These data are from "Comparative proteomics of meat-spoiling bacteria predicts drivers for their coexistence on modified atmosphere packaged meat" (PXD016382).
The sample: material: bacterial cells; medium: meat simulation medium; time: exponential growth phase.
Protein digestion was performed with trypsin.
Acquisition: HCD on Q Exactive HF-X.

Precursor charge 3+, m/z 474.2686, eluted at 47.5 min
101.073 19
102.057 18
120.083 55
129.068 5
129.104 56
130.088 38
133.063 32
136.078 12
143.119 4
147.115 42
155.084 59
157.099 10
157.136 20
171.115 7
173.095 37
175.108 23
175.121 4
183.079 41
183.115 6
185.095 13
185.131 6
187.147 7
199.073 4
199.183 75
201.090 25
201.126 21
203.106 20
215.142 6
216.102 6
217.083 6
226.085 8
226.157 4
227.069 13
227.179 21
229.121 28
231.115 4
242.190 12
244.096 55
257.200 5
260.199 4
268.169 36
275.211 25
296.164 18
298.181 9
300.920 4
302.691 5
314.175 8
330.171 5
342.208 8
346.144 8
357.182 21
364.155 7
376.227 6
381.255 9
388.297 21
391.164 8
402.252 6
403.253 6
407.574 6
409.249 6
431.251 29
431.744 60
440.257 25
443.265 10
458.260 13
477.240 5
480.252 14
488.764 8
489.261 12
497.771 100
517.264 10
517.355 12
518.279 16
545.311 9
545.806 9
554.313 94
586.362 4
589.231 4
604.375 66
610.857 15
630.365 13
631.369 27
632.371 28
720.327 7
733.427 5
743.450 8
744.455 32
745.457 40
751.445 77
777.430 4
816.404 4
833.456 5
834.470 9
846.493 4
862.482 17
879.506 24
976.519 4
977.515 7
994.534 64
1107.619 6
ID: EAIIDQFSELKK
Estimated confidence: near certain, 99%
PTMs: none; Calculated monoisotopic mass: 1419.7609 Da; Error: +16.2 ppm; Bonds covered: 9 of 11; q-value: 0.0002; Measured neutral mass: 1419.784 Da; Order not shown by the fragments: E1-A2, S8-E9
Peaks accounted for: 101.073 (imm Q) | 102.057 (a1) | 120.083 (imm F) | 129.104 (y1-H2O) | 130.088 (y1-NH3) | 147.115 (y1) | 157.136 (AI-CO internal) | 173.095 (a2) | 183.079 (b2-H2O) | 185.131 (AI internal) | 199.073 (SE-H2O internal) | 199.183 (II-CO internal) | 201.090 (b2) | 201.126 (ID-CO internal) | 216.102 (DQ-CO internal) | 217.083 (SE internal) | 227.179 (II internal) | 229.121 (ID internal) | 242.190 (LK internal) | 244.096 (DQ internal) | 257.200 (y2-H2O) | 275.211 (y2) | 296.164 (b3-H2O) | 302.691 (y5^2) | 314.175 (b3) | 330.171 (SEL internal) | 342.208 (IID internal) | 346.144 (FSE-H2O internal) | 357.182 (IDQ internal) | 364.155 (FSE internal) | 376.227 (y6^2) | 388.297 (y3) | 391.164 (DQF internal) | 407.574 (y10^3) | 409.249 (b4-H2O) | 431.251 (y7-H2O^2) | 431.744 (y7-NH3^2) | 440.257 (y7^2) | 477.240 (FSEL internal) | 488.764 (y8-H2O^2) | 489.261 (y8-NH3^2) | 497.771 (y8^2) | 545.311 (y9-H2O^2) | 545.806 (y9-NH3^2) | 554.313 (y9^2) | 586.362 (y5-H2O) | 604.375 (y5) | 610.857 (y10^2) | 751.445 (y6) | 862.482 (y7-NH3) | 879.506 (y7) | 976.519 (y8-H2O) | 977.515 (y8-NH3) | 994.534 (y8) | 1107.619 (y9)